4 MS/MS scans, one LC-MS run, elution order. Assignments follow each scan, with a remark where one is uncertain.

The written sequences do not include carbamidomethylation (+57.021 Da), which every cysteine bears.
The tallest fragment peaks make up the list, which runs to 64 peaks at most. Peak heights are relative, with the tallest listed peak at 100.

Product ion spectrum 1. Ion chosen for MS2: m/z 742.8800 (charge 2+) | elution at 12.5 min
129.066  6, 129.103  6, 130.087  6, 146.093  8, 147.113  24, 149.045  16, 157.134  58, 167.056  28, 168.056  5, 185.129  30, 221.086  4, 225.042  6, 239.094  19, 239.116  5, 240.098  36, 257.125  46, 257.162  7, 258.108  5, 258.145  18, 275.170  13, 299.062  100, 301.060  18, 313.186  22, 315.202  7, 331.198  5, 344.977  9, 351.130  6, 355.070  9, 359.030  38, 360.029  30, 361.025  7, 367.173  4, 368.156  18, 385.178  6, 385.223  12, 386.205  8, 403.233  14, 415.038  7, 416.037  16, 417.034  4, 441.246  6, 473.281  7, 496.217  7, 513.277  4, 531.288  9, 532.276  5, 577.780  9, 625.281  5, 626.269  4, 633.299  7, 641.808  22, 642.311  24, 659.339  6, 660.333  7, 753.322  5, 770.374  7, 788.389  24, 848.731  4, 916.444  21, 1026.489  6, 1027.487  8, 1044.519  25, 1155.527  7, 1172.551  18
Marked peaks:
129.10  y_1-H2O+
130.09  y_1-NH3+
147.11  y_1+
157.13  a_2+
185.13  b_2+
257.16  y_2-H2O+
258.15  y_2-NH3+
275.17  y_2+
313.19  b_3+
386.21  y_3-NH3+
403.23  y_3+
441.25  b_4+
513.28  y_4-H2O+
531.29  y_4+
642.31  y_5-NH3+
659.34  y_5+
788.39  y_6+
916.44  y_7+
1027.49  y_8-NH3+
1044.52  y_8+
1155.53  y_9-NH3+
1172.55  y_9+
Best hit: ALQQQQQ(+0.98)QQQQK, toss-up, 55%; alternatively ALQQQQQQ(+0.98)QQQK, toss-up, 40%
Localization is not certain.

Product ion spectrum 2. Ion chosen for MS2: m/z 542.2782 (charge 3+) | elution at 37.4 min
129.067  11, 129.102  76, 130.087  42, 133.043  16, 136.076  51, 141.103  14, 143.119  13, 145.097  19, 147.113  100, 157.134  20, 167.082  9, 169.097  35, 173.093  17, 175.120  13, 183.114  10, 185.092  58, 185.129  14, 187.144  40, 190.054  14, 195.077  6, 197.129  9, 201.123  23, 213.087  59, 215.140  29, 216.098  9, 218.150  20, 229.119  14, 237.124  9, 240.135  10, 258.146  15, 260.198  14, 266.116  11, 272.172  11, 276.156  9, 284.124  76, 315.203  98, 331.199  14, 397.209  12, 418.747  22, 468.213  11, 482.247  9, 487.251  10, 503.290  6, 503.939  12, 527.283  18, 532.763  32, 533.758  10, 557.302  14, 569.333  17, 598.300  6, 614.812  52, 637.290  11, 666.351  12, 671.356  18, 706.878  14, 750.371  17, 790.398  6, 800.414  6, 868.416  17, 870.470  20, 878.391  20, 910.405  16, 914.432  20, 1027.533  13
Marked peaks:
129.10  y_1-H2O+
130.09  y_1-NH3+
141.10  internal-PA-CO
147.11  y_1+
157.13  internal-AL-CO
169.10  internal-PA
185.09  a_2+
185.13  internal-AL
195.08  b_2-H2O+
201.12  y_2-NH3+
213.09  b_2+
216.10  internal-SQ
218.15  y_2+
229.12  internal-LN(+0.98)
266.12  b_3-H2O+
284.12  b_3+
315.20  y_3+
397.21  b_4+
503.94  y_15+++
527.28  y_5+
557.30  y_11++
598.30  b_12++
614.81  y_12++
671.36  y_13++
706.88  y_14++
870.47  y_8+
Best hit: DPALN(+0.98)SGVSQKPDPAK, near certain, 98%
Mods: deamidation on N5 | Molecular formula: C69H113N19O26 | Intensity explained: 59% | Order not shown by the fragments: S6-V8, S9-K11

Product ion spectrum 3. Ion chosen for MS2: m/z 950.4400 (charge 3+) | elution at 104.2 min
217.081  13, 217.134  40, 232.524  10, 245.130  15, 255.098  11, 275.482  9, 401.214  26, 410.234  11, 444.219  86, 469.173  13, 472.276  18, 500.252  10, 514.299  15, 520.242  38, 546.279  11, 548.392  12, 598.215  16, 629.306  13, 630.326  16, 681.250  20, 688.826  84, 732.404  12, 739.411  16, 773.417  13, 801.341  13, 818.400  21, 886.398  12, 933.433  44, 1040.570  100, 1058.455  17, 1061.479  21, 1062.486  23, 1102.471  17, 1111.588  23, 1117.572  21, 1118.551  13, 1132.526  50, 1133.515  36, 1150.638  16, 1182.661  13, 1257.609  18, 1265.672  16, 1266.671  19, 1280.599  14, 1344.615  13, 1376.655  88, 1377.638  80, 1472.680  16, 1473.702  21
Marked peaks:
217.08  b_2+
444.22  y_4+
630.33  y_6+
688.83  y_13++
818.40  y_8+
886.40  b_8+
933.43  y_9+
1061.48  y_10+
1062.49  y_10+ iso1
1102.47  b_10+
1132.53  y_11+
1344.62  b_12+
1376.66  y_13+
1472.68  b_13+
Best hit: SEPVKEESSELEQPFAQDTSSVGPDR with an M+1 precursor, very likely, 90%
Mods: none | Molecular formula: C119H186N32O49 | Intensity explained: 40% | Order not shown by the fragments: S1-E2, P3-S8, S9-E10, L11-E12, P14-F15, T19-S20, S21-V22, G23-R26

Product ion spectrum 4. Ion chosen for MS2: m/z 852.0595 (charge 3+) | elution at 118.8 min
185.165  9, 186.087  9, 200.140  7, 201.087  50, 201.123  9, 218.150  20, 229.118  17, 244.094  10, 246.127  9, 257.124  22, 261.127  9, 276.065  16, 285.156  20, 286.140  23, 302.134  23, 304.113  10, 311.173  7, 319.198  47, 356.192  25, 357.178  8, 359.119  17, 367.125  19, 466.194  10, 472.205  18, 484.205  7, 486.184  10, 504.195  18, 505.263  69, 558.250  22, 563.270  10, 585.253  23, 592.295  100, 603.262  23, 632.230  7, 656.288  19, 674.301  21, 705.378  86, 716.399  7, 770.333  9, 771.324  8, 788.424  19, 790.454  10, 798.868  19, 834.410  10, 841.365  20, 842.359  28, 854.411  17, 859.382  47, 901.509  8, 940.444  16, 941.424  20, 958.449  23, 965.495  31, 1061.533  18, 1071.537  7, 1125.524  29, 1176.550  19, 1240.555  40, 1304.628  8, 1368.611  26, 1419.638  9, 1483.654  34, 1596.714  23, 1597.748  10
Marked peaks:
186.09  internal-AN
200.14  y_2-H2O+
201.09  b_2+
201.12  y_2-NH3+
218.15  y_2+
229.12  internal-LD
244.09  internal-DGA
257.12  internal-ANA
261.13  internal-IM(+15.99)
276.07  internal-DC
285.16  internal-VAN
286.14  internal-DVA
302.13  b_3+
304.11  internal-TSD
319.20  y_3+
356.19  internal-VANA
357.18  internal-LDGA
359.12  internal-DGAD
486.18  b_5-H2O+
504.20  b_5+
505.26  y_5+
563.27  y_10++
585.25  b_6-H2O+
592.30  y_6+
603.26  b_6+
674.30  b_7+
705.38  y_7+
770.33  b_8-H2O+
771.32  b_8-NH3+
798.87  y_15++
834.41  y_8-H2O+
841.37  b_9-H2O+
842.36  b_9-NH3+
859.38  b_9+
940.44  b_10-H2O+
941.42  b_10-NH3+
958.45  b_10+
965.50  y_9+
1061.53  y_10-CH4SO+
1071.54  b_11+
1125.52  y_10+
1176.55  y_11-CH4SO+
1240.56  y_11+
1368.61  y_13+
1419.64  y_14-CH4SO+
1483.65  y_14+
1596.71  y_15+
Best hit: AETSDVANAVLDGADCIM(+15.99)LSGETAK, near certain, 99%
Mods: oxidation on M18 | Molecular formula: C103H172N28O43S2 | Intensity explained: 85% | Order not shown by the fragments: A1-E2, S4-D5, N8-A9, G13-A14, I17-M18, G21-E22, A24-K25

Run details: The sample under study is from Homo sapiens. Conditions of this sample: strain: UT-7; material: cultured cells; fraction: SCX fraction 1; method: Q Exactive, label-free. Proteins were digested with trypsin. The data were collected using HCD fragmentation.